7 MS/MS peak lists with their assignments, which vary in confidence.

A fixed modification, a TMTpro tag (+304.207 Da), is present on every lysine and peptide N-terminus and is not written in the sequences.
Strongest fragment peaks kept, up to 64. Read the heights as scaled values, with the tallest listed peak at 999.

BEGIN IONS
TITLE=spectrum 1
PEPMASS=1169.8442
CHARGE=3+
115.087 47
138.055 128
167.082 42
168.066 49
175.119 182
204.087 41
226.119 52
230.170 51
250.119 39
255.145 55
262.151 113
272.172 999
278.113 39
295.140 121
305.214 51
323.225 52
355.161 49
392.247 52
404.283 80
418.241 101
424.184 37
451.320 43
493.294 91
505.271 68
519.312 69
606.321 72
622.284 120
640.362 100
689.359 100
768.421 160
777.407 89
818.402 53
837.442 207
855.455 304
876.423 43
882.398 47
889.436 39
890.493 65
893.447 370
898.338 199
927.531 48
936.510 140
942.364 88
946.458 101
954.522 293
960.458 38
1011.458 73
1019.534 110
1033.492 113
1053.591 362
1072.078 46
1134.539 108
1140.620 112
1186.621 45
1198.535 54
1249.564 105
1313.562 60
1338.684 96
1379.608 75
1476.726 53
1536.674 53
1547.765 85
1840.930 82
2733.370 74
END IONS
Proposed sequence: STFQSVVSES[Phospho]PQEDSAEDTSGAEM[Oxidation]TSGVSR as its M+2 isotope (prob. 0.85); STFQSVVSESPQEDS[Phospho]AEDTSGAEM[Oxidation]TSGVSR as its M+2 isotope (prob. 0.10)
The fragments leave the site open.
Annotation (top candidate): {"1053.591": "b7", "855.455": "b5", "954.522": "b6", "837.442": "b5-H2O", "175.119": "y1", "768.421": "b4", "936.510": "b6-H2O", "262.151": "y2", "1033.492": "y11-CH4SO", "1140.620": "b8", "1134.539": "y12-CH4SO", "1249.564": "y13-CH4SO", "418.241": "y4", "946.458": "y10-CH4SO", "640.362": "b3", "689.359": "y7-CH4SO", "1338.684": "b10-H3PO4", "493.294": "b2", "606.321": "y6", "505.271": "y5", "1313.562": "y13", "1198.535": "y12", "818.402": "y8-CH4SO", "1536.674": "y16-CH4SO", "392.247": "b1", "305.214": "whole tag", "355.161": "int PQE", "882.398": "y8", "889.436": "y9-CH4SO"}

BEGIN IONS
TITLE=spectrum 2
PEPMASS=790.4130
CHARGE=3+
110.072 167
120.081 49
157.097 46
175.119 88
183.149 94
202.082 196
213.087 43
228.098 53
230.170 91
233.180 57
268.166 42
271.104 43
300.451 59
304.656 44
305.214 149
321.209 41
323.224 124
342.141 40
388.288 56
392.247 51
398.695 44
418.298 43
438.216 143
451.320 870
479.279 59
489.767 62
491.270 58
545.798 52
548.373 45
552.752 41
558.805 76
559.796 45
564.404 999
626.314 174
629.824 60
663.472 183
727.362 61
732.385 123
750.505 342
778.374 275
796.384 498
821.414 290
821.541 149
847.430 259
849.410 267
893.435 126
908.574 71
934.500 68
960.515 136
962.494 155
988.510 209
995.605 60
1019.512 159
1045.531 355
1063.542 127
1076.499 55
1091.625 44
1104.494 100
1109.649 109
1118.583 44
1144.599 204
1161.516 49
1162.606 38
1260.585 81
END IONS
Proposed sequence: SSM[Oxidation]TS[Phospho]PLGVNSSASVIK (prob. 0.98)
Annotation: {"564.404": "y2", "451.320": "y1", "796.384": "b5-H3PO4", "750.505": "y4", "202.082": "int NS", "663.472": "y3", "626.314": "b3", "305.214": "whole tag", "821.541": "y5", "1063.542": "b8-H3PO4", "893.435": "b6-H3PO4", "1109.649": "y8", "1104.494": "b7", "1260.585": "b9", "908.574": "y6", "727.362": "b4", "995.605": "y7", "479.279": "b2", "1076.499": "a7", "392.247": "b1", "1161.516": "b8", "157.097": "int GV", "268.166": "int PLG", "1162.606": "b9-H3PO4"}

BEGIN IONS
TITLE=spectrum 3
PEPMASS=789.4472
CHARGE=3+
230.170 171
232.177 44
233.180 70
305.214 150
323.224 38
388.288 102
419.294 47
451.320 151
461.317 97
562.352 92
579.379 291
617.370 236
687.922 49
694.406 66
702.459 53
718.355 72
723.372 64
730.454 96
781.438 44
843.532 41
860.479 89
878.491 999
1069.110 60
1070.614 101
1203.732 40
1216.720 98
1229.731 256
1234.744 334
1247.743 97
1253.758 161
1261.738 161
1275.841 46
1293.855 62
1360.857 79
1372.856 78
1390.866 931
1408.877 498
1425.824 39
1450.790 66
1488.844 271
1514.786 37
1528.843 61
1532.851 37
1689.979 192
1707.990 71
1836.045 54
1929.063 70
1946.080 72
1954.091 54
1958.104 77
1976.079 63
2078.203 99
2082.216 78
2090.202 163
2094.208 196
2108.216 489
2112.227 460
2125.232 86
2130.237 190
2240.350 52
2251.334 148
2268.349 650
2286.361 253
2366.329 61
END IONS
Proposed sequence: RSSIIKDPS[Phospho]N[Deamidated]QK (prob. 0.60)
Annotation: {"1390.866": "b7-H2O", "1408.877": "b7", "579.379": "y2", "617.370": "b3-H2O", "1689.979": "b10-H3PO4", "451.320": "y1", "305.214": "whole tag", "461.317": "b1", "730.454": "b4-H2O", "562.352": "y2-NH3", "860.479": "y5-H3PO4", "694.406": "y3", "1293.855": "b6", "2366.329": "parent", "1275.841": "b6-H2O", "843.532": "b5-H2O"}

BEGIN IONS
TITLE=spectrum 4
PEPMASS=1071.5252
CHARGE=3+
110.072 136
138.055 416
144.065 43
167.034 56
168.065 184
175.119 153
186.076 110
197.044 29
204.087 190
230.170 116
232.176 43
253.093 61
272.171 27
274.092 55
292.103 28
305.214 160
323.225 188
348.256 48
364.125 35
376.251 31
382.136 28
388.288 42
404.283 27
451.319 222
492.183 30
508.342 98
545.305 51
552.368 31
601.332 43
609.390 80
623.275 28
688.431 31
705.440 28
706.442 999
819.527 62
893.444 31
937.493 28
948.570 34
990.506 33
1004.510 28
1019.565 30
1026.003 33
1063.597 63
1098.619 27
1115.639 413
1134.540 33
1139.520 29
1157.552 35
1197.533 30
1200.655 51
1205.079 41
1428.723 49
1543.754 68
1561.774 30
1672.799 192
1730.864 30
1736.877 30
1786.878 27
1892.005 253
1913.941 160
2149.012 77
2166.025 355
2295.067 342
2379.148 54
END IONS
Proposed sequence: LERTPVDES[Phospho]DDEIQHDEIPTGK as its M+1 isotope (prob. 0.99)
Annotation: {"706.442": "y4", "1115.639": "b7", "2166.025": "b16-H3PO4", "2295.067": "b17-H3PO4", "451.319": "y1", "1672.799": "b12-H3PO4", "305.214": "whole tag", "1913.941": "b14-H3PO4", "110.072": "H immonium", "508.342": "y2", "609.390": "y3", "1543.754": "b11-H3PO4", "1063.597": "y7", "819.527": "y5", "253.093": "int HD", "1200.655": "y8", "1428.723": "b10-H3PO4", "364.125": "int HDE-H2O", "948.570": "y6", "1026.003": "b15-H3PO4++", "893.444": "b13-H3PO4++", "688.431": "y4-H2O", "382.136": "int HDE", "1098.619": "b7-NH3"}

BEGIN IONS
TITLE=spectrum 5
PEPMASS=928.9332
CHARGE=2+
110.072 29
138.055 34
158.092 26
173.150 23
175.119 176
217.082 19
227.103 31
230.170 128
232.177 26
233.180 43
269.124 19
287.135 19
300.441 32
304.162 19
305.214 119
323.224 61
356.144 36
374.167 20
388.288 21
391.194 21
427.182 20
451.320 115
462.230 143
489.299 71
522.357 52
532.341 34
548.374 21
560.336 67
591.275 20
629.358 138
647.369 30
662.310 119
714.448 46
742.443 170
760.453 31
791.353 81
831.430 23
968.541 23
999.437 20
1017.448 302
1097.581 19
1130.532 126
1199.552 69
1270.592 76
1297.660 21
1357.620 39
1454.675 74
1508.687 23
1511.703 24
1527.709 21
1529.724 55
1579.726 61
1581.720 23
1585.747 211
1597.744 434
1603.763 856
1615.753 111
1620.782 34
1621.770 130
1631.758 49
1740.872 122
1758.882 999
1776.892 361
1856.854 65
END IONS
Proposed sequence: PSAS[Phospho]LPEEAEASER (prob. 0.99)
Annotation: {"1017.448": "y9", "175.119": "y1", "742.443": "b5-H3PO4", "462.230": "y4", "629.358": "b4-H3PO4", "1130.532": "y10", "662.310": "y6", "305.214": "whole tag", "791.353": "y7", "1270.592": "y12-H3PO4", "489.299": "b2", "1199.552": "y11-H3PO4", "560.336": "b3", "1856.854": "parent", "1357.620": "y13-H3PO4", "356.144": "int PEE", "532.341": "a3", "158.092": "y1-NH3", "968.541": "b7-H3PO4", "1297.660": "b10-H3PO4", "391.194": "y3", "591.275": "y5", "374.167": "y3-NH3", "999.437": "y9-H2O", "427.182": "int PEEA", "304.162": "y2", "287.135": "y2-NH3", "1097.581": "b8-H3PO4"}

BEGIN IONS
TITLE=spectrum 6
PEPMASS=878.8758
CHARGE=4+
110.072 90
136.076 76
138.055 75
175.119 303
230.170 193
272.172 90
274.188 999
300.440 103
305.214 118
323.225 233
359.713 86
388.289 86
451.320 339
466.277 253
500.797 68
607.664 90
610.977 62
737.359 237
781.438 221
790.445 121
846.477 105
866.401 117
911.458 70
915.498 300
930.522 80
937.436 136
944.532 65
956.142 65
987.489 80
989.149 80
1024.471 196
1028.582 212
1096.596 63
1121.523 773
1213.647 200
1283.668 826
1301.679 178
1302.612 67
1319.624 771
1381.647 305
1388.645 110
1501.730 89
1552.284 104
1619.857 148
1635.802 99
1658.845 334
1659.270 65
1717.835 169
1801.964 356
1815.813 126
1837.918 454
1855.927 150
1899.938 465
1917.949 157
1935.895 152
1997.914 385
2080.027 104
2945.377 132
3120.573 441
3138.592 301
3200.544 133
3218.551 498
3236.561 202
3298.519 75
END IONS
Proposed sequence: QERQS[Phospho]LGES[Phospho]PRT[Phospho]LS[Phospho]PTPSAEGYQDVR (prob. 0.95)
Annotation: {"274.188": "y2", "1121.523": "y10", "1319.624": "y12", "1381.647": "b9-H3PO4", "175.119": "y1", "915.498": "b5-H3PO4", "737.359": "y6", "1028.582": "b6-H3PO4", "1024.471": "y9", "1935.895": "y17-H3PO4", "937.436": "y8", "1815.813": "b12-H3PO4", "305.214": "whole tag", "866.401": "y7", "1388.645": "y13-H3PO4", "846.477": "b4", "1501.730": "y14-H3PO4", "359.713": "b3++", "136.076": "Y immonium"}

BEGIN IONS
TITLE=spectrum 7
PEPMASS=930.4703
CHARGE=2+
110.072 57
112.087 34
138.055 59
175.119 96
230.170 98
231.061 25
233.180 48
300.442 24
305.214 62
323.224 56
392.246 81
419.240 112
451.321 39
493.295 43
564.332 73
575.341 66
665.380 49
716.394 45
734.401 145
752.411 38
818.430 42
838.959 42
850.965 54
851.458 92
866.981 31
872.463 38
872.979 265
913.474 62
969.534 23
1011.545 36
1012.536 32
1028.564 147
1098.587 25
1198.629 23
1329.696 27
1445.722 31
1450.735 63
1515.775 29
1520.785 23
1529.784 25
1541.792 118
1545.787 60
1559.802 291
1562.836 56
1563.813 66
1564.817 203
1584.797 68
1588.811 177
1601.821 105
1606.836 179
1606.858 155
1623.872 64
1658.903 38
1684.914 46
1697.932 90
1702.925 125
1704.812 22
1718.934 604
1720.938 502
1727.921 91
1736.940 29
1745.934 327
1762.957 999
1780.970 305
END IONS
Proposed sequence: STATS[Phospho]PLGGERPFR (prob. 0.90)
Annotation: {"1028.564": "y9", "734.401": "b5-H3PO4", "419.240": "y3", "175.119": "y1", "392.246": "b1", "564.332": "b3", "575.341": "y4", "305.214": "whole tag", "665.380": "b4", "493.295": "b2", "818.430": "y7", "1011.545": "y9-NH3", "112.087": "R-NH3 immonium", "1198.629": "y11-H3PO4"}

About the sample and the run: This one is from Homo sapiens. The digestion used trypsin. Acquired on Q Exactive HF-X. Fragments with a clear isotope pattern were recalculated as singly charged ions.